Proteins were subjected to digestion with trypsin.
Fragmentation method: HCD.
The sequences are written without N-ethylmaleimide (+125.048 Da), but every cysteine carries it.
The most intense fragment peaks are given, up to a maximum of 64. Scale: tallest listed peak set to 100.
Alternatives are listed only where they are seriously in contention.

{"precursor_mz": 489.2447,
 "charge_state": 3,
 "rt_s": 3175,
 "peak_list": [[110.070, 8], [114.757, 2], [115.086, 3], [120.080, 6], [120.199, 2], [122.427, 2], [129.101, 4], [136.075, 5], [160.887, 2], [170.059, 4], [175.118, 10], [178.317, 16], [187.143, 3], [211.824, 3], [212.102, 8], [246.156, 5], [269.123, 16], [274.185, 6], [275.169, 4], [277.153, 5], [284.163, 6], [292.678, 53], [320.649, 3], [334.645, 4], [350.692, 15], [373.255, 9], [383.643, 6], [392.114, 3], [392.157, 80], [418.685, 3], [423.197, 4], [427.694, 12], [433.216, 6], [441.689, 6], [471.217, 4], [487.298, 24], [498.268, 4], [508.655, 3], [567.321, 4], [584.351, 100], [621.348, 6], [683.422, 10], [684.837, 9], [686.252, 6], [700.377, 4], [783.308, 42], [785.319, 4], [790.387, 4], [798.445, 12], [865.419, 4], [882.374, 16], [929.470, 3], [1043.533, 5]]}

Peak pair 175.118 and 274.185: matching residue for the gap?
The residue matching the gap of 99.067 is valine (V), residue mass 99.068.

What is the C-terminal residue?
Arginine, i.e. R.

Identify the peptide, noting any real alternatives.
PSTHNMDVPNVVR
Estimated confidence: very strong, 99%

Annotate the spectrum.
584.351 y5; 392.157 b7²⁺; 292.678 y5²⁺; 783.308 b7; 487.298 y4; 269.123 b5²⁺; 882.374 b8; 798.445 y7; 175.118 y1; 683.422 y6; 373.255 y3; 684.837 y12²⁺; 212.102 b4²⁺; 110.070 imm H; 383.643 b7-NH3²⁺; 274.185 y2; 284.163 y5-NH3²⁺; 441.689 b8²⁺; 1043.533 y9; 334.645 b6²⁺; 423.197 b4; 567.321 y5-NH3

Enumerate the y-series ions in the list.
y1, y2, y3, y4, y5, y6, y7, y9 and y12.

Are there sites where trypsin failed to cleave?
None were missed.

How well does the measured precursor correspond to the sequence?
The error is -1.4 ppm relative to the theoretical m/z of 489.2454.